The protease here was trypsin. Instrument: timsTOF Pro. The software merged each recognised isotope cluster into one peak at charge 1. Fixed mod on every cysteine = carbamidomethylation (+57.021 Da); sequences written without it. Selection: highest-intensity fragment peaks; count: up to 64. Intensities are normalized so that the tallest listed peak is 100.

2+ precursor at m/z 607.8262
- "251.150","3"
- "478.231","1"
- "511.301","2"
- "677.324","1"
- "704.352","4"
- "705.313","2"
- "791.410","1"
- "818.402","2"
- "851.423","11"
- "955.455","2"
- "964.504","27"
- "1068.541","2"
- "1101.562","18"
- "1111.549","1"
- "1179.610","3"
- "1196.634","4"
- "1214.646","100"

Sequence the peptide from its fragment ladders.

The precursor at m/z 607.8262, charge 2+, has a neutral mass of 1213.638 Da.

With water plus a proton (19.018) as the starting point, the y ladder from the C-terminus reads:
y? 704.352: +685.334 = a stretch of undetermined residues
y? 851.423: +147.071 = F
y? 964.504: +113.081 = L/I
y? 1101.562: +137.058 = H
Taking the last y ion from MH+ leaves 113.08 = L/I

b series (read from the N-terminus; start 1.007, a proton):
b2 251.150: +250.143 = perhaps H + L/I (order unknown)
b4 511.301: +260.151 = perhaps F + L/I (order unknown)
b6 818.402: +307.101 = perhaps C(+57.02) + F (order unknown)
b7 955.455: +137.053 = H
b8 1068.541: +113.086 = L/I
(MH+ - H2O) less the final b ion: 128.09 = K

Together the steps give LHLF<gap 307.101>HLK, with each open stretch written as its mass. Mass does not tell L from I, so L stands for either.

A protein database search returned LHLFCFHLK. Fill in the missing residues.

307.101: C(cam)F, 307.099 by calculation
Peptide mass: 1213.643 Da (calculated).

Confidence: almost certain
What each peak is: 1214.646 [prec], 964.504 [y7], 1101.562 [y8], 851.423 [y6], 704.352 [y5], 251.150 [b2], 955.455 [b7], 1068.541 [b8], 818.402 [b6], 511.301 [b4], 478.231 [b7^2]